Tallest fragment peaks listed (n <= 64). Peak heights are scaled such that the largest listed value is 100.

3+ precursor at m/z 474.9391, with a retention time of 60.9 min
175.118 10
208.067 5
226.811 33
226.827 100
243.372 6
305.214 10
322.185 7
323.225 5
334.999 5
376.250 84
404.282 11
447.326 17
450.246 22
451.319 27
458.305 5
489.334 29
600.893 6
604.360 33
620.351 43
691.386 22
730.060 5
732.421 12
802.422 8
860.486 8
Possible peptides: {"(+304.21)-AIDQAGIQFR": "almost certain, 99%"}
Mass error: +0.2 ppm
Bond coverage: 8 of 9
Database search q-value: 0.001
Neutral mass: 1421.795 Da
Fragment matches:
175.118	y1
305.214	cleaved tag
322.185	y2
376.250	b1
450.246	y3
489.334	b2
604.360	b3
620.351	y5
691.386	y6
732.421	b4
802.422	y7-NH3

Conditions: Enzymatic digestion was performed using trypsin. Data were collected on Orbitrap Fusion Lumos.